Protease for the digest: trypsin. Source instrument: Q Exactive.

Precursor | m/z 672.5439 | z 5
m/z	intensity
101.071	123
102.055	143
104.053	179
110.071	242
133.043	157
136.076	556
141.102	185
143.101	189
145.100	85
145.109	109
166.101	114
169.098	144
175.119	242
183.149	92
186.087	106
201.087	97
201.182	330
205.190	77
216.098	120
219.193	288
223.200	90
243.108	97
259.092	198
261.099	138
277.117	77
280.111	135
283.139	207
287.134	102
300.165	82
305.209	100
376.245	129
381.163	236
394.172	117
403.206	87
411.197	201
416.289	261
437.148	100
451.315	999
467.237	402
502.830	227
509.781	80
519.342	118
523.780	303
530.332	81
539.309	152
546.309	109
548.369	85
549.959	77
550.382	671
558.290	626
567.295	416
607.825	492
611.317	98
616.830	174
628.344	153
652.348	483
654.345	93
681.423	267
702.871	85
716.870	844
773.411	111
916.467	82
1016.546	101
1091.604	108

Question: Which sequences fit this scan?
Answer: [+304.2054]-AYHEQLSVAEITNAC[+57.0215]FEPANQMVK[+304.2054]
Estimated confidence: 99%

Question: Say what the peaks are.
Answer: {"101.071": "immonium Q", "102.055": "immonium E", "104.053": "immonium M", "110.071": "immonium H", "133.043": "immonium C(cam)", "136.076": "immonium Y", "141.102": "int(PA-CO)", "169.098": "int(PA)", "186.087": "int(NA)", "201.087": "int(AE)", "216.098": "int(TN)", "243.108": "int(NQ)", "277.117": "int(FE)", "283.139": "int(PAN)", "287.134": "int(TNA)", "305.209": "tag ion", "376.245": "b1", "403.206": "b4++", "411.197": "int(PANQ)", "437.148": "int(C[+57.0215]FE)", "451.315": "y1", "467.237": "b5++", "523.780": "b6++", "539.309": "b2", "546.309": "y7++", "550.382": "y2", "558.290": "b7-H2O++", "567.295": "b7++", "607.825": "b8-H2O++", "616.830": "b8++", "652.348": "b9++", "681.423": "y3", "716.870": "b10++", "773.411": "b11++", "916.467": "b14++", "1091.604": "y7"}

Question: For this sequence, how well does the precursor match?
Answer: The deviation from the calculated m/z of 672.5462 is -3.4 ppm.

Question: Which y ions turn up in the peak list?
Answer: y1, y2, y3 and y7.

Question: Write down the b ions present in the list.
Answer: b1, b2, b4, b5, b6, b7, b8, b9, b10, b11 and b14.